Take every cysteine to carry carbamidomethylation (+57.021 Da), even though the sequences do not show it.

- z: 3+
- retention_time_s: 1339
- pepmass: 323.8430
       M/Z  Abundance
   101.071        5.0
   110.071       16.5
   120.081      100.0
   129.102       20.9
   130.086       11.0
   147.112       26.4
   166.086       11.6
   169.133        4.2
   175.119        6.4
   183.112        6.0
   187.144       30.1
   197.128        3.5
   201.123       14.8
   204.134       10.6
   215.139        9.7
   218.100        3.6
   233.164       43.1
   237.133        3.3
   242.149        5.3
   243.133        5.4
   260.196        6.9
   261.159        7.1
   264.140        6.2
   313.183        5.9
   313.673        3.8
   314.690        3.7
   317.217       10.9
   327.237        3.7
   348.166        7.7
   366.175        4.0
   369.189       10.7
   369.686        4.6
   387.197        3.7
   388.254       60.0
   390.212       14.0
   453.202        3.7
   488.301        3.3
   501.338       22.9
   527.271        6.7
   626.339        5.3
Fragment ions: 147.112 y1, 204.134 y2, 390.212 y3, 527.271 y4, 264.140 y4++, 626.339 y5, 313.673 y5++, 215.139 b2, 129.102 y1-H2O, 130.086 y1-NH3, 369.189 y6-H2O++, 197.128 b2-H2O, 187.144 a2, 348.166 internal EVH-H2O, 366.175 internal EVH, 110.071 Imm-H
Call: TLEVHWGK
Assignment confidence: 0.99
Elemental formula: C45H68N12O12
Precursor error: -0.8 ppm
Share of listed intensity explained: 35%
Bonds covered: 6 of 7
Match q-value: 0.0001
Stretches of unproven order: T1-L2

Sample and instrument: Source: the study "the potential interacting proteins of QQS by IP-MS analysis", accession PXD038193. The specimen is from Arabidopsis thaliana. The sample: material: anthers; time: flower stage 12-15; genotype: QQS overexpression (35S:QQS-GFP); extract: anti-GFP immunoprecipitation. Digestion protease: trypsin. The mass spectrometer used was LTQ, with HCD as the fragmentation method.